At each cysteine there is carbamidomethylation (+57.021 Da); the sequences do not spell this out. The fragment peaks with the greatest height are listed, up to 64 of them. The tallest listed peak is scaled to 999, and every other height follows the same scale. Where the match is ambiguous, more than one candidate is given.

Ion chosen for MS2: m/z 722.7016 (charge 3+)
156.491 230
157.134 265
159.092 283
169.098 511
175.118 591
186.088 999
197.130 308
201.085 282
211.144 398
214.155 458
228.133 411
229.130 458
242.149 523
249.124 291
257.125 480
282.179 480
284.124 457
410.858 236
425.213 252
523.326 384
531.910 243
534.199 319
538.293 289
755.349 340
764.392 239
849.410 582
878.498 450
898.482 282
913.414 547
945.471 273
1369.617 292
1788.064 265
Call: AGGAPAILQVFEVGTATM(+15.99)MSAK 0.50 or AGGAPAILQVFEVGTATMM(+15.99)SAK 0.40
Positional isomers that this scan does not fully resolve.
Taxon: Cupriavidus metallidurans
Observed mass: 2165.083 Da
What each peak is (first sequence): 186.088 b3, 229.130 a4, 257.125 b4, 425.213 b6, 523.326 internal-PAILQ, 538.293 b7, 755.349 y7, 849.410 y9-CH4SO, 878.498 b10, 913.414 y9

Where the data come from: The sample under study is from Cupriavidus metallidurans CH34. Protease used: trypsin. The measurements used Orbitrap Exploris 480 as the mass spectrometer and HCD for fragmentation.